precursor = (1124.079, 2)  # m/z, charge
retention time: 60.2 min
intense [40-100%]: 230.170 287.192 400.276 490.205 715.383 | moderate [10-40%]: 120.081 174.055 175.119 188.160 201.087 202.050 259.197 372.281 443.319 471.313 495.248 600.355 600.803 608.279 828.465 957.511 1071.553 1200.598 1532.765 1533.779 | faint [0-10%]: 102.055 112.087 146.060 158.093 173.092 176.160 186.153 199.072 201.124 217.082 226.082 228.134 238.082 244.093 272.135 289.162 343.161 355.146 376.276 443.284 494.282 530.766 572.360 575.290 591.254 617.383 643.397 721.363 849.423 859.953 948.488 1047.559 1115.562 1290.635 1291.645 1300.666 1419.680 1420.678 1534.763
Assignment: (tmt)-GLAEDIENEVVQITW(diox)NR
Probability: 90%
Modifications: a TMT 6/10/11-plex tag on the N-terminus and dioxidation on W15
Molecular formula: C94[13C]4H156N25[15N]O34
Calculated monoisotopic mass: 2246.1382 Da
Bonds covered: 15 of 16
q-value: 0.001
Protein's organism: Mus musculus
Peak identities:
mz,ion
102.055,immonium E
112.087,immonium R-NH3
158.093,y1-NH3+
173.092,int. AE-CO
175.119,y1+
201.087,int. AE
226.082,int. EN-H2O
228.134,int. VQ
230.170,whole tag
244.093,int. EN
259.197,a1+
272.135,y2-NH3+
287.192,b1+
289.162,y2+
343.161,int. NEV
372.281,a2+
400.276,b2+
443.319,a3+
471.313,b3+
490.205,y3-NH3+
572.360,a4+
591.254,y4-NH3+
600.355,b4+
608.279,y4+
715.383,b5+
721.363,y5+
828.465,b6+
849.423,y6+
948.488,y7+
957.511,b7+
1047.559,y8+
1071.553,b8+
1115.562,parent-NH3++
1200.598,b9+
1290.635,y10+
1291.645,y10+ M+1
1419.680,y11+
1420.678,y11+ M+1
1532.765,y12+
1533.779,y12+ M+1

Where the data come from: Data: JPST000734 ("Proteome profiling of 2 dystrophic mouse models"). The biological source of the sample is Mus musculus. The sample: strain: C57BL/6 background; material: tibialis anterior muscle; health: mixed: healthy and Duchenne muscular dystrophy models; time: 80 weeks of age; multiplexed genotypes: wild type, mdx, mdx52 (3 mice each); fraction: IEF fraction 18. The digesting enzyme was trypsin. MS/MS on Q Exactive, fragmentation by HCD.